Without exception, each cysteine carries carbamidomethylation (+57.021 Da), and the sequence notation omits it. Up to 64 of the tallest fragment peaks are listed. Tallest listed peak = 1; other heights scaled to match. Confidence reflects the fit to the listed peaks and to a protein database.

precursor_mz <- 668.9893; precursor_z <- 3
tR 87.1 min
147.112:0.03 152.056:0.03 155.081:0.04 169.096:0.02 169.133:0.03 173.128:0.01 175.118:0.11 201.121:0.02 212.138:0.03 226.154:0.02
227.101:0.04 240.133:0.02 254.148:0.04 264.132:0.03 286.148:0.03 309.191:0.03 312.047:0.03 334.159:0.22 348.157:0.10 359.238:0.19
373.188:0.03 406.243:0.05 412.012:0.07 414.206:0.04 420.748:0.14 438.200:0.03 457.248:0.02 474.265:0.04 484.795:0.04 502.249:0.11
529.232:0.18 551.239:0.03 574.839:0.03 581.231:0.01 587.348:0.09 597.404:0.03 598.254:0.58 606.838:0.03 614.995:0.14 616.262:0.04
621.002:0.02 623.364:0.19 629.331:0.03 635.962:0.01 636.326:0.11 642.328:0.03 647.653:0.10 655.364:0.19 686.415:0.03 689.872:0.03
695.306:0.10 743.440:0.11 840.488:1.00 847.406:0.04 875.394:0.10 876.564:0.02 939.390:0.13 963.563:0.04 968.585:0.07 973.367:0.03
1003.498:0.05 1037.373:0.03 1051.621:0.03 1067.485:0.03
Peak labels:
y1: 175.118
y3: 359.238
y4: 474.265
y5: 587.348
y6: 686.415
y7: 743.440
y8: 840.488
y8^2: 420.748
y9: 968.585
y9^2: 484.795
y11^2: 606.838
y12^2: 655.364
b2: 286.148
b3: 414.206
b4: 529.232
b8: 1037.373
y10-CH4SO: 1051.621
y11-CH4SO^2: 574.839
y12-CH4SO^2: 623.364
y13-H3PO4^2: 689.872
b5-H3PO4: 598.254
b6-H3PO4: 695.306
b6-H3PO4^2: 348.157
b8-H3PO4: 939.390
b8-CH4SO: 973.367
b9-H3PO4: 1067.485
p-H3PO4^3: 636.326
p-CH4SO^3: 647.653
PG internal: 155.081
KP internal: 226.154
PGV internal: 254.148
PM(ox)K internal: 373.188
Candidate: REQDS(ph)PPM(ox)KPGVLDAIR
Estimated confidence: high
Modifications: phosphorylation on S5 and oxidation on M8 | Mass error: -1.9 ppm | Backbone bonds with an ion: 13 of 16 | Organism: Rattus norvegicus | Observed mass: 2003.946 Da | Residues whose order the peaks leave open: R1-E2, P7-M8, A15-I16

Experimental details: Species in the dataset: Macaca mulatta and Rattus norvegicus. The enzyme used for digestion was trypsin. Data were collected on Q Exactive.